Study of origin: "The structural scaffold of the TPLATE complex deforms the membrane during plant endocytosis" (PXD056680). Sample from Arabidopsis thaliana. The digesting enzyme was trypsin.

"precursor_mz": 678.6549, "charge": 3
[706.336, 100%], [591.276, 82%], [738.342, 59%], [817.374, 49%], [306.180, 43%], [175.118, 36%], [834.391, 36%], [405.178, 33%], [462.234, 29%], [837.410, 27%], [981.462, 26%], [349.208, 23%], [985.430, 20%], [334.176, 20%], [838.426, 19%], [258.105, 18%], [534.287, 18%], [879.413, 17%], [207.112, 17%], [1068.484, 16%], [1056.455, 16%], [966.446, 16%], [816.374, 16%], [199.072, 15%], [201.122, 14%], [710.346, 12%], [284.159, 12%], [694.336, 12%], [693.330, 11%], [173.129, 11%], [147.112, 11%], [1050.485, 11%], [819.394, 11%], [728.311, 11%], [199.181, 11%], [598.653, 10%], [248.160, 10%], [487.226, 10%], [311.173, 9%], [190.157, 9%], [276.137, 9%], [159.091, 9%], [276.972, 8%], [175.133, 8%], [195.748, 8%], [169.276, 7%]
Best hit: (cam)-LYQEFVESFQGDNATTK [75%]
Peaks accounted for:
| m/z | ion |
|---|---|
| 147.112 | y(1) |
| 248.160 | y(2) |
| 258.105 | int. QE |
| 306.180 | a(2) |
| 334.176 | b(2) |
| 349.208 | y(3) |
| 405.178 | int. QEF |
| 462.234 | b(3) |
| 534.287 | y(5) |
| 591.276 | b(4) |
| 706.336 | y(7) |
| 710.346 | a(5) |
| 738.342 | b(5) |
| 817.374 | y(8)-NH3 |
| 834.391 | y(8) |
| 837.410 | b(6) |
| 966.446 | b(7) |
| 981.462 | y(9) |
| 1050.485 | y(10)-H2O |
| 1068.484 | y(10) |